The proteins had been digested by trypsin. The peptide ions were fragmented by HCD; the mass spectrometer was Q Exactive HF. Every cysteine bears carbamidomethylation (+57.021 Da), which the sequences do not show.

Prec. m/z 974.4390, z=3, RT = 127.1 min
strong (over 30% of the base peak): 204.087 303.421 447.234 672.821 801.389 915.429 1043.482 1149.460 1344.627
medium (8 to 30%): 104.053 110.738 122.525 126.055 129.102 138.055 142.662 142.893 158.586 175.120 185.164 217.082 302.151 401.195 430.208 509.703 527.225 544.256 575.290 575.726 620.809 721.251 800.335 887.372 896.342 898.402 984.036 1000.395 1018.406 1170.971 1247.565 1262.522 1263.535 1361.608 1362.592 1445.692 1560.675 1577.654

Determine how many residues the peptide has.
It has 27 residues.

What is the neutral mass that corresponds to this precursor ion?
Take the m/z, subtract 1.00728, multiply what remains by 3, and you get 2920.295 Da.

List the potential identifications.
SSQHSLCSMMIVDTPGFQNPEQGGSAR
Estimated confidence: 99%

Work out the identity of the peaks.
m/z 104.05: imm(M)
m/z 158.59: y3-NH3(2+)
m/z 175.12: y1
m/z 217.08: internal DT
m/z 302.15: internal PGF
m/z 401.20: y8(2+)
m/z 430.21: y5-NH3
m/z 447.23: y5
m/z 509.70: b9(2+)
m/z 527.23: b5
m/z 544.26: internal PGFQN
m/z 575.29: y6
m/z 672.82: y13(2+)
m/z 800.34: b7
m/z 801.39: y8
m/z 887.37: b8
m/z 898.40: y9-NH3
m/z 915.43: y9
m/z 1000.40: b9-H2O
m/z 1018.41: b9
m/z 1043.48: y10
m/z 1149.46: b10
m/z 1247.57: y12
m/z 1262.52: b11
m/z 1263.54: b11 isotope
m/z 1344.63: y13
m/z 1361.61: b12
m/z 1445.69: y14
m/z 1560.68: y15
m/z 1577.65: b14

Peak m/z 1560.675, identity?
The peak at m/z 1560.675 is the ion y15, which here means the last 15 residues (DTPGFQNPEQGGSAR), charge 1+.

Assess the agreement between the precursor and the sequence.
The m/z calculates to 974.4373, so the error is +1.7 ppm.

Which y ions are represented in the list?
y1, y5, y6, y8, y9, y10, y12, y13, y14 and y15.

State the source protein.
Unconventional myosin-XVIIIa (MYO18A, Q92614), residues 777 to 803.